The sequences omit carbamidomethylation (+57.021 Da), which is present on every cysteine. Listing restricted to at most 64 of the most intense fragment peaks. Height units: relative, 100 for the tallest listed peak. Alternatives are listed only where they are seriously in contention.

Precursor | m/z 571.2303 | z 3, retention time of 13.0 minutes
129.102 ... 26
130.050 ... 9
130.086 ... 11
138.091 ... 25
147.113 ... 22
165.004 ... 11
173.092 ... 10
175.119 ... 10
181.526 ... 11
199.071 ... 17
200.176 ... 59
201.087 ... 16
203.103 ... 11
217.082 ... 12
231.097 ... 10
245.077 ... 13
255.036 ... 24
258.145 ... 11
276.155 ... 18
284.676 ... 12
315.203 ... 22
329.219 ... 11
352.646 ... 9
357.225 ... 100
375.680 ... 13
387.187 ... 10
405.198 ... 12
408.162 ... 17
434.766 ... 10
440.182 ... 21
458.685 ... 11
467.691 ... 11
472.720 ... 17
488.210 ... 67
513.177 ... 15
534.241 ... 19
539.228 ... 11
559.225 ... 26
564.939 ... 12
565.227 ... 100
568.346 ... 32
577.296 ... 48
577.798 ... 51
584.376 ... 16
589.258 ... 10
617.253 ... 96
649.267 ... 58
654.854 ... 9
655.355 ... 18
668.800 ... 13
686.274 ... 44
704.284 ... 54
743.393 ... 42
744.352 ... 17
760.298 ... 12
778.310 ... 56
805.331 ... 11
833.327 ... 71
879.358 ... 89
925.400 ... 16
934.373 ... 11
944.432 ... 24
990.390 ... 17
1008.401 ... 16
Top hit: RSEDESETEDEEEK, 99%
Modifications: none | Elemental formula: C65H102N18O36 | Monoisotopic mass: 1710.6704 Da | Mass error: -0.8 ppm | Bonds covered: 10 of 13 | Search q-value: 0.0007 | Precursor neutral mass: 1710.669 Da | Order taken from the database: R1-D4
Fragment annotation: y1-H2O (129.102), y1-NH3 (130.086), y1 (147.113), SE-H2O internal (199.071), y3 2+ (203.103), SE internal (217.082), ET internal (231.097), ED internal (245.077), y2-H2O (258.145), y2 (276.155), b6 2+ (352.646), y3-H2O (387.187), y3 (405.198), b7-H2O 2+ (408.162), y7 2+ (440.182), b8-H2O 2+ (458.685), b8 2+ (467.691), b4 (488.210), y4 (534.241), parent-H2O 3+ (565.227), a5 (589.258), b5 (617.253), y5 (649.267), b6-H2O (686.274), b6 (704.284), y6-H2O (760.298), y6 (778.310), a7 (805.331), b7 (833.327), y7 (879.358), b8 (934.373), y8-H2O (990.390), y8 (1008.401)

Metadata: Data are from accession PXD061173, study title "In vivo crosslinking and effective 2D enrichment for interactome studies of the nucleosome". The sample was obtained from Homo sapiens. Sample details: strain: K562; material: whole cells; treatment: in vivo crosslinking with DSBSO; dose: 2 mM DSBSO; extract: DBCO bead affinity enrichment of crosslinked peptides, size exclusion fractionation; fraction: SEC fraction 9. Peptides were produced with trypsin as the protease. Instrument and fragmentation method: Orbitrap Eclipse, HCD.